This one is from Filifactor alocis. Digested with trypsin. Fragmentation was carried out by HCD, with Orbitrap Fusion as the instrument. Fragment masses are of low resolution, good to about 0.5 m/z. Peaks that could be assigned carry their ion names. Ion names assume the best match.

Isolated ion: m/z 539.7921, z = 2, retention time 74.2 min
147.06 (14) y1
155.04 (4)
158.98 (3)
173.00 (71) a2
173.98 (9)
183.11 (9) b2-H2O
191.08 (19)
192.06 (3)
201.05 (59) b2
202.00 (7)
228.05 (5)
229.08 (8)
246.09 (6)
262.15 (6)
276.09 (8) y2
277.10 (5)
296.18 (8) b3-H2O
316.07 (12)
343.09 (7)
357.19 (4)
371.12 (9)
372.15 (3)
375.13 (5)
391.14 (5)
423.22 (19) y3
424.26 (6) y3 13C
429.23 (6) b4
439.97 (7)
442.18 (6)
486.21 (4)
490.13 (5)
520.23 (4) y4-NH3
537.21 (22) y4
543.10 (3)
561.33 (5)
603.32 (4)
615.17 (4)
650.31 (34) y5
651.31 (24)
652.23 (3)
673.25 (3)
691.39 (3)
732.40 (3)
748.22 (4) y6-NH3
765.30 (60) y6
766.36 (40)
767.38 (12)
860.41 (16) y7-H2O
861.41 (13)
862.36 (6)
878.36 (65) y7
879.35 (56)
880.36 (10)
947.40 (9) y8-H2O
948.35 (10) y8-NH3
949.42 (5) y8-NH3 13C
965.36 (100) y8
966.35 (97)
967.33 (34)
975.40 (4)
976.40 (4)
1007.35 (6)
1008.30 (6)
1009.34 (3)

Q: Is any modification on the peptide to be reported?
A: No.

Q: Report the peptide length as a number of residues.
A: 9 residues.

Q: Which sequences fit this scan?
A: ISLDLNFEK
Match probability: 99%

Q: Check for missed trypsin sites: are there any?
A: No missed sites.

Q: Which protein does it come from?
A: Uncharacterized protein (HMPREF0389_00374, D6GS18), residues 90 to 98.